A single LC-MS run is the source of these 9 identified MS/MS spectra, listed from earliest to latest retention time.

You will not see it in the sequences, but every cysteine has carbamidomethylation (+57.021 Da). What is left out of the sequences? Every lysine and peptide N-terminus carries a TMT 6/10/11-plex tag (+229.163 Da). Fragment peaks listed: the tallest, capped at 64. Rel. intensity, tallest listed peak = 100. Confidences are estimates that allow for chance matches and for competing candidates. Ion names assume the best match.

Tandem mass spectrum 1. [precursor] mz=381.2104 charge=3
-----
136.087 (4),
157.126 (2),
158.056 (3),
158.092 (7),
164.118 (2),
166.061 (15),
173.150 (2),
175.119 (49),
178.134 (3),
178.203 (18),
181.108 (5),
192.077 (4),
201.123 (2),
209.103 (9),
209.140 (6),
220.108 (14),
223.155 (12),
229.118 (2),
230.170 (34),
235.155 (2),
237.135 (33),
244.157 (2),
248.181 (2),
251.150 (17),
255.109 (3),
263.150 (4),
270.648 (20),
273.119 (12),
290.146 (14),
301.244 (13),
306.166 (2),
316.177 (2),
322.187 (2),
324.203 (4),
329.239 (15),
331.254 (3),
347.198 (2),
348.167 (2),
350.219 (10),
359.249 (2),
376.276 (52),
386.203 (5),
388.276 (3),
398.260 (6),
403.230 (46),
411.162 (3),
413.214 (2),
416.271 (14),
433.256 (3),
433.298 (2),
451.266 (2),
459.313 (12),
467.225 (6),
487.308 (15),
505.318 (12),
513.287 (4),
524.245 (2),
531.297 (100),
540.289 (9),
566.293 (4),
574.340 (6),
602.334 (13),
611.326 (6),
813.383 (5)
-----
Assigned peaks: y1 (175.119), y2 (290.146), y3 (403.230), y4 (540.289), y4^2+ (270.648), y5 (611.326), y5^2+ (306.166), y7 (813.383), b1 (329.239), b2 (416.271), b3 (531.297), b4 (602.334), y1-NH3 (158.092), y2-NH3 (273.119), y3-NH3 (386.203), b2-H2O (398.260), b3-H2O (513.287), a1 (301.244), a2 (388.276), a4 (574.340), AH-CO internal (181.108), LD-CO internal (201.123), AH internal (209.103), HL-CO internal (223.155), LD internal (229.118), HL internal (251.150), AHL internal (322.187), SDAH internal (411.162), cleaved tag (230.170)
Top hit: VSDAHLDR
Posterior probability: 99%

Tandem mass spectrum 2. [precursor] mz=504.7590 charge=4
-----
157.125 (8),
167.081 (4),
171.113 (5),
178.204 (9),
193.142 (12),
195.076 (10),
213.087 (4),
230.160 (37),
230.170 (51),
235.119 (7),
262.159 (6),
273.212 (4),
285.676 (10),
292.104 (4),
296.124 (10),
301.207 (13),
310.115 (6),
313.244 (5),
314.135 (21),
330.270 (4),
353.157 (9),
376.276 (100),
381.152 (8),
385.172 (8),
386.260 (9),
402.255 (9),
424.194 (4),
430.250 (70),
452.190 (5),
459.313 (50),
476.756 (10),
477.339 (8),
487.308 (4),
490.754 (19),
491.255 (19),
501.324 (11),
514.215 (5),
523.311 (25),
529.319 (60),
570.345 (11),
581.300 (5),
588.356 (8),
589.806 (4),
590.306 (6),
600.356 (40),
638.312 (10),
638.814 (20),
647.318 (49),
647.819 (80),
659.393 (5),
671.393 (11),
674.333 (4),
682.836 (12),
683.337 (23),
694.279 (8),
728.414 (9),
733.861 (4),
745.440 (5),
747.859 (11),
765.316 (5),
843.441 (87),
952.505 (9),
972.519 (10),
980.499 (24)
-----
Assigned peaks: y1 (376.276), y2 (523.311), y2^2+ (262.159), b1 (301.207), b2 (430.250), b3 (529.319), b4 (600.356), b5 (671.393), b6 (728.414), b7 (843.441), b8 (980.499), b8^2+ (490.754), b10^2+ (589.806), b11^2+ (647.318), b12^2+ (682.836), y2-CH4SO (459.313), y2-CH4SO^2+ (230.160), y3-CH4SO (588.356), y4-CH4SO (659.393), y7-CH4SO (972.519), b11-H2O^2+ (638.312), a1 (273.212), a2 (402.255), a3 (501.324), a8 (952.505), VA internal (171.113), HP internal (235.119), PTD-H2O internal (296.124), GDH internal (310.115), PTD internal (314.135), AGDH internal (381.152), PTDA internal (385.172), PTDAE internal (514.215), cleaved tag (230.170), b8^2+ isotope (491.255), b10^2+ isotope (590.306)
Top hit: AEVAAGDHPTDAEM[Oxidation]K
Posterior probability: 99%

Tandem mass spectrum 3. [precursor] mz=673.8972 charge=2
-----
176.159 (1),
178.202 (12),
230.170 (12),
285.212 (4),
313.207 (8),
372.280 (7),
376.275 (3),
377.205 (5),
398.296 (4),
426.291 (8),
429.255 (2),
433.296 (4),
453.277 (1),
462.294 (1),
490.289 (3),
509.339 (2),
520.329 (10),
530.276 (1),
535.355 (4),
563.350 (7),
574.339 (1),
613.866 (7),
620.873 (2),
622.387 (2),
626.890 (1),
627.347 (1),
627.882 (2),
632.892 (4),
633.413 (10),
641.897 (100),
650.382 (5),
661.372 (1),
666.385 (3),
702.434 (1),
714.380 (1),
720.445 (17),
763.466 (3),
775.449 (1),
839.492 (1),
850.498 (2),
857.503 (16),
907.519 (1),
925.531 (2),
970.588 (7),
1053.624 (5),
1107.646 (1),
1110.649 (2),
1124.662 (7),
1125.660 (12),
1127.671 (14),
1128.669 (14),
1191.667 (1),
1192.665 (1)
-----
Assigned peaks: y1 (376.275), y2 (433.296), y3 (520.329), y4 (633.413), y5 (720.445), y6 (857.503), y6^2+ (429.255), y7 (970.588), b1 (377.205), b2 (490.289), b3 (627.347), b4 (714.380), y5-H2O (702.434), y6-H2O (839.492), b2-CH4SO (426.291), b3-CH4SO (563.350), b4-CH4SO (650.382), b5-CH4SO (763.466), b6-CH4SO (850.498), b7-CH4SO (907.519), a2 (462.294), precursor-CH4SO^2+ (641.897), cleaved tag (230.170)
Top hit: M[Oxidation]IHSLSGK
Posterior probability: 99%

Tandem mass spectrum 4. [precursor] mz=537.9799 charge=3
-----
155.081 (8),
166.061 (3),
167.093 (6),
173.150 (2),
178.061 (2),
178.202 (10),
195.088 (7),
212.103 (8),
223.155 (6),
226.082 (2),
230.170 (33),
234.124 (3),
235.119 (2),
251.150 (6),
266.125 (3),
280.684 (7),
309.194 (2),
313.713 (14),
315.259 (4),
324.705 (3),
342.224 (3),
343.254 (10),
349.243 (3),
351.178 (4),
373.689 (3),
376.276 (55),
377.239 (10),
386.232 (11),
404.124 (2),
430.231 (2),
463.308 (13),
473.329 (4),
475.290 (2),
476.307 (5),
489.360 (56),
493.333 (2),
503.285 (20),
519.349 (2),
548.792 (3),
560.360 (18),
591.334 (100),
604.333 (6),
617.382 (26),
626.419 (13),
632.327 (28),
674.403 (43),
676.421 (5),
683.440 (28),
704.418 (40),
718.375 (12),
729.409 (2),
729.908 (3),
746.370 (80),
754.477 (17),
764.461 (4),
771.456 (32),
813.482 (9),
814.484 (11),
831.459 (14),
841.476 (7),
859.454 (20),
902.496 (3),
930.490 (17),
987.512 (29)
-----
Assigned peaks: y1 (376.276), y2 (463.308), y3 (560.360), y3^2+ (280.684), y4 (617.382), y4^2+ (309.194), y5 (674.403), y6 (771.456), y6^2+ (386.232), b1 (377.239), b2 (476.307), b3 (591.334), b4 (704.418), b5 (841.476), y2-H2O^2+ (223.155), a1 (349.243), a4 (676.421), a5 (813.482), PG internal (155.081), PGG internal (212.103), HP internal (235.119), LH internal (251.150), cleaved tag (230.170)
Top hit: FVDLHPGGPSK
Posterior probability: 99%

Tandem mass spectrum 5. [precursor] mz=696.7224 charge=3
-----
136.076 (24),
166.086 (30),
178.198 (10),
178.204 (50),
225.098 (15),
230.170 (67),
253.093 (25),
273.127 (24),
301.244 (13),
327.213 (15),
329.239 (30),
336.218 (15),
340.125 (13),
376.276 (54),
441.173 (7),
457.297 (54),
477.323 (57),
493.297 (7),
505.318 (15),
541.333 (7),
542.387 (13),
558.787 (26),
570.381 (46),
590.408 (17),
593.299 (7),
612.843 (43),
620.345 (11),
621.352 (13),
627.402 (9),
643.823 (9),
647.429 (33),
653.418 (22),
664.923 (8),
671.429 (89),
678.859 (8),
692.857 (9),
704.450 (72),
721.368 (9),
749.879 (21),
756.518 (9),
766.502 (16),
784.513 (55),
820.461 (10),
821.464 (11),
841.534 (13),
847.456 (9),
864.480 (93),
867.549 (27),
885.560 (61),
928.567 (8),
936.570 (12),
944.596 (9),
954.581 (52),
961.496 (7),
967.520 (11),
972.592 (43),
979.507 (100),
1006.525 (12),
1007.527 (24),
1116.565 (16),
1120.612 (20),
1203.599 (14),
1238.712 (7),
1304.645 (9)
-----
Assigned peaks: y1 (376.276), y2 (477.323), y3 (590.408), y4 (647.429), y5 (704.450), y6 (864.480), y7 (979.507), y8 (1116.565), y8^2+ (558.787), y9 (1203.599), y10 (1304.645), b1 (329.239), b2 (457.297), b3 (570.381), b4 (671.429), b5 (784.513), b6 (885.560), b7 (972.592), b9^2+ (612.843), b10^2+ (692.857), b11^2+ (721.368), b12^2+ (749.879), y6-NH3 (847.456), y7-H2O (961.496), y9-H2O^2+ (593.299), y10-H2O^2+ (643.823), b4-H2O (653.418), b5-H2O (766.502), b6-H2O (867.549), b7-H2O (954.581), a1 (301.244), a3 (542.387), a5 (756.518), a7 (944.596), SH internal (225.098), HD internal (253.093), SHD internal (340.125), TSHD internal (441.173), cleaved tag (230.170)
Top hit: VQITLTSHDCGGLTK
Posterior probability: 99%

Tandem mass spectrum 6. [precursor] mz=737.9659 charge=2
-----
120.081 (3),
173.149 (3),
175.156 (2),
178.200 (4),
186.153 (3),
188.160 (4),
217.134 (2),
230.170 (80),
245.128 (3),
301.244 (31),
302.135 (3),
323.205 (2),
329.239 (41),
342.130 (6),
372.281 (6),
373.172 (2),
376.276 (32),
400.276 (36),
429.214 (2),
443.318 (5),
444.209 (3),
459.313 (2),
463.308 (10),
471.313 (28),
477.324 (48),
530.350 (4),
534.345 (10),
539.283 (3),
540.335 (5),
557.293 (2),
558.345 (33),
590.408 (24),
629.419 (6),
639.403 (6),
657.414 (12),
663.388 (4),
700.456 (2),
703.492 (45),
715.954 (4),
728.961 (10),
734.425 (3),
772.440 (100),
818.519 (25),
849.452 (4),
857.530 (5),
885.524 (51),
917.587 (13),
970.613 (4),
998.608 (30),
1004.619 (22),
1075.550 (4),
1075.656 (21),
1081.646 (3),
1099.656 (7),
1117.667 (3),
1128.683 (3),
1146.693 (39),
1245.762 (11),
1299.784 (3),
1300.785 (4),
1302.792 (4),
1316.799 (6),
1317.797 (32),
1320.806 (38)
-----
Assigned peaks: y1 (376.276), y2 (477.324), y3 (590.408), y4 (703.492), y5 (818.519), y6 (917.587), y7 (1004.619), y8 (1075.656), y9 (1146.693), b1 (329.239), b2 (400.276), b3 (471.313), b4 (558.345), b5 (657.414), b6 (772.440), b7 (885.524), b8 (998.608), b9 (1099.656), y2-H2O (459.313), y9-H2O (1128.683), b4-H2O (540.335), b5-H2O (639.403), b9-H2O (1081.646), a1 (301.244), a2 (372.281), a3 (443.318), a4 (530.350), a5 (629.419), a7 (857.530), a8 (970.613), precursor-H2O^2+ (728.961), SVD internal (302.135), ASVD internal (373.172), cleaved tag (230.170)
Top hit: VAASVDLITK
Posterior probability: 99%

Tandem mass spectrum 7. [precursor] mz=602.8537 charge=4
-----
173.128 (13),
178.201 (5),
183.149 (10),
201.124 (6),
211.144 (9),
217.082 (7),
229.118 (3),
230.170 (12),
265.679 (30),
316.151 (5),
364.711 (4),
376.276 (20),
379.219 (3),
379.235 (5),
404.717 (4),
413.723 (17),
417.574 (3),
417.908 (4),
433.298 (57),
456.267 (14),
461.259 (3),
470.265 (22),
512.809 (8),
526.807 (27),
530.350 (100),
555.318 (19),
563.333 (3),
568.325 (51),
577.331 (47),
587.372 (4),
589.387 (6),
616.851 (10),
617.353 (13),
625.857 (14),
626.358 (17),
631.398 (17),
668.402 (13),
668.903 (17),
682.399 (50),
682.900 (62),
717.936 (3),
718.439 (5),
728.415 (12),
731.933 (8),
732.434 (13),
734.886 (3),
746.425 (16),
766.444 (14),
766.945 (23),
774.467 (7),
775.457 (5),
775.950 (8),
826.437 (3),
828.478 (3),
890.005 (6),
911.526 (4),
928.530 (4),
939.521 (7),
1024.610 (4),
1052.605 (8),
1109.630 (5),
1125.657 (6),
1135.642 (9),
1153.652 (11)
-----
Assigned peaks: y1 (376.276), y2 (433.298), y3 (530.350), y3^2+ (265.679), y4 (631.398), y5 (746.425), b5 (826.437), b5^2+ (413.723), b6 (939.521), b6^2+ (470.265), b7 (1052.605), b7^2+ (526.807), b8 (1153.652), b8^2+ (577.331), b9^2+ (625.857), b9^3+ (417.574), b10^2+ (682.399), b11^2+ (731.933), b12^2+ (775.457), y5-H2O (728.415), y5-H2O^2+ (364.711), y7-H2O (928.530), b5-H2O^2+ (404.717), b6-H2O^2+ (461.259), b8-H2O (1135.642), b8-H2O^2+ (568.325), b9-H2O^2+ (616.851), b12-H2O^2+ (766.444), a6 (911.526), a7 (1024.610), a8 (1125.657), SI-CO internal (173.128), PL-CO internal (183.149), SI internal (201.124), PL internal (211.144), ES internal (217.082), LD internal (229.118), SLD internal (316.151), cleaved tag (230.170), b9^3+ isotope (417.908), b9-H2O^2+ isotope (617.353), b9^2+ isotope (626.358), b10^2+ isotope (682.900), b11^2+ isotope (732.434), b12-H2O^2+ isotope (766.945)
Top hit: RESHSILTPLVSLDTPGK
Posterior probability: 99%

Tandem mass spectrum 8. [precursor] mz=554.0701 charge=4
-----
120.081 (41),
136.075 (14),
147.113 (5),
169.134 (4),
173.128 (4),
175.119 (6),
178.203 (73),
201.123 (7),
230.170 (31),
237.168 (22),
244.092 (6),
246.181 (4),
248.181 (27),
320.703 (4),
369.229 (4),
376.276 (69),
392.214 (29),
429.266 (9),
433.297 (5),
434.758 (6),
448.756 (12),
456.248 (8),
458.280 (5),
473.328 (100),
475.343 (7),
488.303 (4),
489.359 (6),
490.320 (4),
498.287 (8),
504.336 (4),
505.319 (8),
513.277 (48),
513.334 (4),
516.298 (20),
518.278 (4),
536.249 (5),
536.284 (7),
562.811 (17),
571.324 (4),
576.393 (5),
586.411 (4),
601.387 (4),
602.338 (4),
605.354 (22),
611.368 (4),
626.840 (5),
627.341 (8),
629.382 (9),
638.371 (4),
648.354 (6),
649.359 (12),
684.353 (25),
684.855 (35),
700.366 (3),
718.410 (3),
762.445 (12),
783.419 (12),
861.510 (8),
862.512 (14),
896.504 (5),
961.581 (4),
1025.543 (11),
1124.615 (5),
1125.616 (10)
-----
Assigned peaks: y1 (376.276), y2 (473.328), y2^2+ (237.168), y3 (586.411), b5 (783.419), b5^2+ (392.214), b6 (896.504), b6^2+ (448.756), b7 (1025.543), b7^2+ (513.277), b8 (1124.615), b8^2+ (562.811), b9^2+ (626.840), b10^2+ (684.353), QD internal (244.092), imm(F) (120.081), cleaved tag (230.170), b9^2+ isotope (627.341), b10^2+ isotope (684.855)
Top hit: ITSHDIEVQDFLIPK
Posterior probability: 99%

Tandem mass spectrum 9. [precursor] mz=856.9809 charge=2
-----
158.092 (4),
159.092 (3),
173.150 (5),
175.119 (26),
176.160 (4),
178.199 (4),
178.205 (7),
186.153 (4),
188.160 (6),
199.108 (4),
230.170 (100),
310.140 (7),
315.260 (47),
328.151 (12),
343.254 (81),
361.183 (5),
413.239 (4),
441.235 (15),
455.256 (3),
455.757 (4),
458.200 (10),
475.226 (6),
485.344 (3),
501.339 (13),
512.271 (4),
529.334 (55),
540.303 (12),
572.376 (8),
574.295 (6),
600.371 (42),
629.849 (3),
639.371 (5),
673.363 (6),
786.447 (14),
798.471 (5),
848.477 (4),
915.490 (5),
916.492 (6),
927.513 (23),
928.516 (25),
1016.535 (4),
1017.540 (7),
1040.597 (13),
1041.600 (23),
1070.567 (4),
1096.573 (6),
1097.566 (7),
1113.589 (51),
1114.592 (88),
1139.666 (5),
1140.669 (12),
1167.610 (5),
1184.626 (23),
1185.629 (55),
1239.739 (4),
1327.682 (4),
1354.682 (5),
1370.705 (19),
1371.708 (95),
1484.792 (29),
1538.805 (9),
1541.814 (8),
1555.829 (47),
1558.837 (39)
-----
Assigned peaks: y1 (175.119), y3 (361.183), y4 (475.226), y5 (574.295), y6 (673.363), y7 (786.447), y8 (915.490), y9 (1016.535), y10 (1113.589), y11 (1184.626), y12 (1370.705), b1 (343.254), b2 (529.334), b3 (600.371), b5 (798.471), b6 (927.513), b7 (1040.597), b8 (1139.666), y1-NH3 (158.092), y4-NH3 (458.200), y10-NH3 (1096.573), y11-NH3 (1167.610), a1 (315.260), a2 (501.339), a3 (572.376), PT internal (199.108), PTE-H2O internal (310.140), PTE internal (328.151), PTEL internal (441.235), PTELV internal (540.303), PTELVV internal (639.371), imm(W) (159.092), cleaved tag (230.170), y8 isotope (916.492), b6 isotope (928.516)
Top hit: LWAPTELVVNGER
Posterior probability: 99%

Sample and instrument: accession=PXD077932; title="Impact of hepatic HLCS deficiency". Sample origin: Mus musculus. Digest: trypsin. Instrument used: Orbitrap Fusion Lumos. Fragmentation used: HCD.